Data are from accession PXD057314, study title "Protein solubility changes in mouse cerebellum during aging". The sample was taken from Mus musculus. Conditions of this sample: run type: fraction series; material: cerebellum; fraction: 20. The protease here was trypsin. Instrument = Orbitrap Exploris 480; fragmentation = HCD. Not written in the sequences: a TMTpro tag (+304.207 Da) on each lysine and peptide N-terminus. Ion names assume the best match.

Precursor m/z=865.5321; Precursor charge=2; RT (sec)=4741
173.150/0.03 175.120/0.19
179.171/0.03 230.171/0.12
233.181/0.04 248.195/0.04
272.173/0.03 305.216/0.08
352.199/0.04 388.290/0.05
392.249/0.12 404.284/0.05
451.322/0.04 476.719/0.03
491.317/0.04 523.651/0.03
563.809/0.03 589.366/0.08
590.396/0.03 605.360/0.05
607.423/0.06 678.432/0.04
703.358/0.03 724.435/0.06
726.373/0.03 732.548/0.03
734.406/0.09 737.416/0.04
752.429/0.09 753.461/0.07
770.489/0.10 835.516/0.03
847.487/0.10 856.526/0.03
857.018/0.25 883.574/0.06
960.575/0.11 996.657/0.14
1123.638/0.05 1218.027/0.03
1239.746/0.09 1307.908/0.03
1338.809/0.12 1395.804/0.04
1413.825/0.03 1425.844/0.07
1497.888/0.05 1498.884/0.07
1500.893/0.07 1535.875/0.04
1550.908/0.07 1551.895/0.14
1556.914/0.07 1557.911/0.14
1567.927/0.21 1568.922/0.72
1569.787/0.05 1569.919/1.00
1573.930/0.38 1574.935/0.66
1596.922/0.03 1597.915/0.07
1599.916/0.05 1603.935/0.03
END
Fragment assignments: 175.12 -> y1, 305.22 -> cleaved tag, 392.25 -> b1, 491.32 -> b2, 590.40 -> y2-NH3, 605.36 -> b3, 607.42 -> y2, 734.41 -> b4, 753.46 -> y3-NH3, 770.49 -> y3, 847.49 -> b5, 856.53 -> prec-H2O 2+, 857.02 -> prec-NH3 2+, 883.57 -> y4, 960.58 -> b6, 996.66 -> y5, 1123.64 -> b7, 1239.75 -> y7, 1338.81 -> y8
Sequences that fit:
- SVNELIYKR | 0.99
Modifications: only the fixed ones | Mass error: +6.5 ppm | Bonds covered: 8 of 8 | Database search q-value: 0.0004 | Observed mass: 1729.050 Da | Order not fixed by the main ion series: none